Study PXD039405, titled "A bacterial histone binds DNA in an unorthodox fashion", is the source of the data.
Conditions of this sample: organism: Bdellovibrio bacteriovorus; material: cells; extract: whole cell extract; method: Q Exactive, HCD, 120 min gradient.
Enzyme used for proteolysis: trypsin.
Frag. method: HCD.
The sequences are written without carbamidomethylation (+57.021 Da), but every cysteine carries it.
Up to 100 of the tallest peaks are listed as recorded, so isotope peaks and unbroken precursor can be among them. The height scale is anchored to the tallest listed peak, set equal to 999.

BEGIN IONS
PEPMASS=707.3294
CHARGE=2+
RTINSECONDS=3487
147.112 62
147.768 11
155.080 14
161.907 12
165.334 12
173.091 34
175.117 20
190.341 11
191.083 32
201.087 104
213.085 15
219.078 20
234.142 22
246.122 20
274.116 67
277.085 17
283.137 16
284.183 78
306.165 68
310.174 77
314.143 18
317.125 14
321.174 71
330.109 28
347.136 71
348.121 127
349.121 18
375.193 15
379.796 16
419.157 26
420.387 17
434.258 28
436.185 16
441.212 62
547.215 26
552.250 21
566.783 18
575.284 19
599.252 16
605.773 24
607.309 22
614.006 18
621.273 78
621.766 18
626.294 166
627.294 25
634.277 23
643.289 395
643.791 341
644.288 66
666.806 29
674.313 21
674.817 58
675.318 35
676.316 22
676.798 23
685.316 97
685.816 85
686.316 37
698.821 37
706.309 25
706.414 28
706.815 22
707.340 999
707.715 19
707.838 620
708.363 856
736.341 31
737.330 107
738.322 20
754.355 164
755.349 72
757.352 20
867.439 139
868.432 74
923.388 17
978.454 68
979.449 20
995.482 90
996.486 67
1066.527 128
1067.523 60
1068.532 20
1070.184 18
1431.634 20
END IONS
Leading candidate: AEM[+15.9949]AQLQGQMYK
Match confidence: uncertain
Other contenders: AEM[+15.9949]AQIQGQMYK [uncertain]
Neutral mass: 1412.644 Da
Peak identities, assuming the first:
- 147.112: y1
- 173.091: a2
- 191.083: M[+15.9949]A-CO internal
- 201.087: b2
- 219.078: M[+15.9949]A internal
- 277.085: EM[+15.9949] internal
- 310.174: y2
- 314.143: QGQ internal
- 317.125: GQM internal
- 330.109: b3-H2O
- 347.136: M[+15.9949]AQ internal
- 348.121: b3
- 349.121: b3 iso1
- 419.157: b4
- 441.212: y3
- 547.215: b5
- 552.250: y4-NH3
- 626.294: y5
- 627.294: y5 iso1
- 698.821: p-NH3^2
- 737.330: y6-NH3
- 754.355: y6
- 867.439: y7
- 978.454: y8-NH3
- 979.449: y8-NH3 iso1
- 995.482: y8
- 996.486: y8 iso1
- 1066.527: y9
- 1067.523: y9 iso1
- 1068.532: y9 iso2